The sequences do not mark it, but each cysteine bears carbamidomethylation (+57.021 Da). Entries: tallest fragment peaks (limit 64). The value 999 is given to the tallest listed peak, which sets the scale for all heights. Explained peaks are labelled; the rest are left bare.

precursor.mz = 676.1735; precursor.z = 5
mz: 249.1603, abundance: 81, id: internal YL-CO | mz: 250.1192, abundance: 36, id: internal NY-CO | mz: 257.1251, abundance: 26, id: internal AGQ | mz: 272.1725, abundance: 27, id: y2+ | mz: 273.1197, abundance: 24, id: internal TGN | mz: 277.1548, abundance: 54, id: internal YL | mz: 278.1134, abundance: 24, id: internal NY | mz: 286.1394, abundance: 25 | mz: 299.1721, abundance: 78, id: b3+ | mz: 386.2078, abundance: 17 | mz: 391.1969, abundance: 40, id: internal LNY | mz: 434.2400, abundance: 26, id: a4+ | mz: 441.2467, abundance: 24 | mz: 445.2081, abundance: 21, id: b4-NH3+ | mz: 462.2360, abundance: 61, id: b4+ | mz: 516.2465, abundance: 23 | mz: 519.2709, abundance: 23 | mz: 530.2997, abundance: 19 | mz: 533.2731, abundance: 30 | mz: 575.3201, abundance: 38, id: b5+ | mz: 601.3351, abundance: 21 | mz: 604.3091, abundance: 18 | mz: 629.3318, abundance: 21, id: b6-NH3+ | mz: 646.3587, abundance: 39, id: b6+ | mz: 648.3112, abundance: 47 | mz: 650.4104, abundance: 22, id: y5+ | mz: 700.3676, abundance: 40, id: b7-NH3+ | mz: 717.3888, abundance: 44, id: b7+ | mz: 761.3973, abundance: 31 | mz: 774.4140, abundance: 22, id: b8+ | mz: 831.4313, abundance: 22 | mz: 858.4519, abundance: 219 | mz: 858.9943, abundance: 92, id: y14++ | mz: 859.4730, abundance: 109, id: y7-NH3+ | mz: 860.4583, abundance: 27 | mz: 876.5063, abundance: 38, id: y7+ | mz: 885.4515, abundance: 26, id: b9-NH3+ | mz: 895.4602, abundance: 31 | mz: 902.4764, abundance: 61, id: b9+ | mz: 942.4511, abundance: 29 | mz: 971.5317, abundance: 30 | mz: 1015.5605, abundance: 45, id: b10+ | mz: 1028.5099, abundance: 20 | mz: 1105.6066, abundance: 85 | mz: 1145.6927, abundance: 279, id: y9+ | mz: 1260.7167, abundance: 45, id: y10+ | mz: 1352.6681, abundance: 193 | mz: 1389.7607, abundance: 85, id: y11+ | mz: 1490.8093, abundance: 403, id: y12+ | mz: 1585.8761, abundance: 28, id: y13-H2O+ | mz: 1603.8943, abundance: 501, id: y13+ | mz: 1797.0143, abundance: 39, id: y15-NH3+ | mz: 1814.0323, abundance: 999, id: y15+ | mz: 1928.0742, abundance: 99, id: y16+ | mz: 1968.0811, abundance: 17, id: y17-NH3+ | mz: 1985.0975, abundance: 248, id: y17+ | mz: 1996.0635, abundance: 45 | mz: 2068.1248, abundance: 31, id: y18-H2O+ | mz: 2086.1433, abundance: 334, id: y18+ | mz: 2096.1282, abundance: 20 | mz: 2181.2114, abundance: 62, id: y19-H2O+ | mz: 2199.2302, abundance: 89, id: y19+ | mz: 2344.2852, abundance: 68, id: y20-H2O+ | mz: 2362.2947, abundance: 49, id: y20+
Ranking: {"ALNYLAAGQIYLTGNPLLTEDLRPEHIKPR": "firm, 99%"}
Modified residues: none
Chemical formula: C153H246N42O44
Calculated monoisotopic mass: 3375.8303 Da
Mass error: +0.2 ppm
Matched intensity: 82%
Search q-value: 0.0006
Order not shown by the fragments: A1-N3, L22-R23, P24-E25, H26-K28, P29-R30

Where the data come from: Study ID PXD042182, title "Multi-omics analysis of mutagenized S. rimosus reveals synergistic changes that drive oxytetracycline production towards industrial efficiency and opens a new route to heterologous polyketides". Sampled organism(s): Streptomyces rimosus subsp. rimosus. Digested with trypsin. The experiment used Q Exactive HF as its mass spectrometer. Fragment m/z values are singly charged equivalents where a charge could be assigned, and as recorded otherwise.